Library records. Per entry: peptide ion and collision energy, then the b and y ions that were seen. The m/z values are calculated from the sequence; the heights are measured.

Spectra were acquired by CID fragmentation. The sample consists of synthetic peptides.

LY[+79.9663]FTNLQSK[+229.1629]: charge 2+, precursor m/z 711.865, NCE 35
357.121;2600 b2
376.276;7001 y1
463.308;7900 y2
504.189;1700 b3
533.808;1100 y7(2+)
591.366;9999 y3
605.237;2400 b4
655.323;800 y8(2+)
704.450;4099 y4
719.280;1100 b5
818.493;2500 y5
832.364;4899 b6
919.541;2600 y6
960.423;2700 b7
1047.455;2099 b8
1066.609;4199 y7

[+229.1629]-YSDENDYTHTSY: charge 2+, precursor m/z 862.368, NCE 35
480.266;167 b2
507.220;833 y4
595.292;1833 b3
608.267;666 y5
677.791;3000 b9(2+)
724.335;666 b4
728.315;7997 b10(2+)
771.331;9999 y6
838.378;666 b5
953.405;4167 b6
1000.401;167 y8
1116.468;2333 b7
1129.443;833 y9
1217.516;4665 b8
1354.575;333 b9

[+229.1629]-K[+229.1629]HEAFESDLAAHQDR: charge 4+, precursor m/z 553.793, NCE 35
175.119;300 y1
278.135;800 y4(2+)
290.146;200 y2
313.654;600 y5(2+)
349.172;600 y6(2+)
362.747;300 b2(2+)
400.897;400 b6(3+)
405.714;1999 y7(2+)
418.204;1000 y3
427.268;500 b3(2+)
429.908;200 b7(3+)
462.787;700 b4(2+)
463.228;200 y8(2+)
468.250;1800 b8(3+)
496.895;100 y13(3+)
505.945;400 b9(3+)
506.744;300 y9(2+)
529.624;300 b10(3+)
536.321;400 b5(2+)
542.582;100 y14(3+)
587.428;200 b1
598.990;300 b12(3+)
600.843;800 b6(2+)
626.300;1600 y5
641.676;300 b13(3+)
644.799;200 y11(2+)
680.318;1999 y12(2+)
697.338;900 y6
701.872;9999 b8(2+)
744.839;200 y13(2+)
758.414;2500 b9(2+)
793.933;2099 b10(2+)
810.422;100 y7
813.369;100 y14(2+)
829.451;1300 b11(2+)

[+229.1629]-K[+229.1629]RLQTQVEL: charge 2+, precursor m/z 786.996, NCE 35
492.840;600 b4(2+)
543.363;600 b5(2+)
587.428;300 b1
589.319;200 y5
607.393;2600 b6(2+)
656.927;2500 b7(2+)
721.448;9999 b8(2+)
743.529;400 b2
856.613;200 b3
984.672;300 b4
986.563;400 y8
1213.778;200 b6

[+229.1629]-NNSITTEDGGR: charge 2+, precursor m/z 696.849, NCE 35
289.162;7299 y3
344.213;800 b1
404.189;1500 y4
458.256;900 b2
468.225;100 y9(2+)
525.247;200 y10(2+)
533.231;300 y5
545.288;1600 b3
634.279;600 y6
658.372;2700 b4
735.327;1400 y7
759.420;1400 b5
848.411;700 y8
860.468;900 b6
935.443;1100 y9
989.510;2199 b7
1049.486;1100 y10
1104.537;9999 b8
1161.558;300 b9
1218.580;900 b10

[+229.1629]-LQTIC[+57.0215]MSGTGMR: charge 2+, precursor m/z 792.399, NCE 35
343.254;5385 b1
363.181;577 y3
464.229;577 y4
471.313;5190 b2
521.250;1346 y5
572.361;4807 b3
608.282;2693 y6
685.445;5190 b4
739.323;3654 y7
845.475;5385 b5
899.353;8075 y8
976.516;3654 b6
1012.437;5385 y9
1063.548;3076 b7
1113.485;7885 y10
1120.569;1346 b8
1221.617;2115 b9
1241.544;9999 y11
1278.638;1731 b10
1409.679;2115 b11

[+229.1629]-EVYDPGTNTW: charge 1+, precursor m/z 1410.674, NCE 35
458.281;400 b2
621.345;700 b3
675.310;900 y6
736.371;9999 b4
790.337;100 y7
890.446;200 b6
991.493;300 b7
1105.536;600 b8
1206.584;800 b9

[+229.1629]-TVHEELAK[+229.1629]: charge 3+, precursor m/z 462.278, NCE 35
280.702;200 y3(2+)
284.176;1700 b3(2+)
331.218;200 b1
348.698;3100 b4(2+)
376.276;2700 y1
409.745;200 y5(2+)
413.219;9999 b5(2+)
430.286;900 b2
447.313;5497 y2
469.761;2500 b6(2+)
478.274;100 y6(2+)
505.279;1200 b7(2+)
527.808;300 y7(2+)
560.397;2700 y3
567.345;2199 b3
689.440;1300 y4
696.388;200 b4
818.482;200 y5
825.430;100 b5

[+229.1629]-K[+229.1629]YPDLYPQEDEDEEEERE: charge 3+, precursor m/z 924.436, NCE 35
294.218;200 b1(2+)
304.162;200 y2
375.749;300 b2(2+)
433.204;1000 y3
481.789;9999 b4(2+)
538.331;2400 b5(2+)
562.247;500 y4
587.428;500 b1
619.863;5698 b6(2+)
668.389;300 b7(2+)
691.289;800 y5
718.768;300 y11(2+)
732.419;700 b8(2+)
750.491;800 b2
767.295;3601 y12(2+)
796.940;900 b9(2+)
820.332;1999 y6
848.826;300 y13(2+)
854.453;2700 b10(2+)
935.359;700 y7
962.571;1300 b4
976.488;2600 b12(2+)
1011.408;100 y16(2+)
1041.009;800 b13(2+)
1064.401;1600 y8
1075.655;1300 b5
1105.531;800 b14(2+)
1170.052;1100 b15(2+)
1179.428;1300 y9
1234.573;600 b16(2+)
1238.719;4299 b6
1308.471;2199 y10
1436.530;200 y11
1533.582;3200 y12
1696.646;200 y13
1809.730;1300 y14

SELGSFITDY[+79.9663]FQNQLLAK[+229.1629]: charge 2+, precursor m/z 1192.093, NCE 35
376.276;5200 y1
387.187;400 b4
447.313;3401 y2
474.219;1800 b5
560.397;3899 y3
621.288;900 b6
673.481;4199 y4
717.373;900 y9(2+)
734.372;1400 b7
774.887;400 y10(2+)
801.540;2900 y5
825.411;800 y11(2+)
835.420;1500 b8
881.953;1300 y12(2+)
915.582;6098 y6
950.447;2099 b9
955.487;1200 y13(2+)
999.003;1300 y14(2+)
1027.514;5000 y15(2+)
1043.641;4199 y7
1084.056;5800 y16(2+)
1148.577;9999 y17(2+)
1193.476;200 b10
1340.545;900 b11
1433.739;2900 y9
1468.603;2099 b12
1548.766;3601 y10
1582.646;1100 b13
1649.814;8100 y11
1710.705;1000 b14
1762.898;2900 y12
1823.789;1400 b15
1909.966;1800 y13
1936.873;1600 b16
1996.998;300 y14

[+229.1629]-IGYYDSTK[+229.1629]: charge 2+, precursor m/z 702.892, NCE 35
343.254;1700 b1
376.276;1600 y1
400.276;900 b2
477.323;600 y2
531.769;900 y7(2+)
563.339;1899 b3
564.355;9999 y3
679.382;1600 y4
726.402;800 b4
841.429;8700 b5
842.446;4199 y5
928.461;400 b6
1005.509;800 y6
1029.509;700 b7
1062.531;5000 y7

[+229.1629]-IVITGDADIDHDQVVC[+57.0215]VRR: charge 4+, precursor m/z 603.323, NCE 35
175.119;300 y1
230.467;1500 y5(3+)
295.663;100 y4(2+)
331.220;200 y2
343.254;1500 b1
344.519;500 y8(3+)
345.197;500 y5(2+)
390.205;3601 y9(3+)
394.732;200 y6(2+)
428.547;1300 y10(3+)
430.288;100 y3
442.323;4399 b2
458.761;1899 y7(2+)
466.242;3100 y11(3+)
504.584;2199 y12(3+)
516.274;1500 y8(2+)
528.263;6899 y13(3+)
555.407;8398 b3
566.606;3100 y14(3+)
584.804;9198 y9(2+)
585.613;9999 y15(3+)
590.319;1700 y4
619.295;2300 y16(3+)
642.317;7900 y10(2+)
656.454;2700 b4
656.990;1400 y17(3+)
689.388;400 y5
690.372;1000 b11(2+)
698.859;5600 y11(2+)
713.476;900 b5
746.058;1500 b18(3+)
747.885;2400 b12(2+)
756.373;6899 y12(2+)
788.456;200 y6
791.891;3100 y13(2+)
811.915;700 b13(2+)
828.503;3701 b6
849.405;2099 y14(2+)
861.449;600 b14(2+)
877.916;5097 y15(2+)
899.540;600 b7
910.983;200 b15(2+)
916.515;400 y7
928.439;2400 y16(2+)
984.981;100 y17(2+)
990.999;100 b16(2+)
1014.567;1500 b8
1031.542;200 y8
1127.651;200 b9
1242.678;300 b10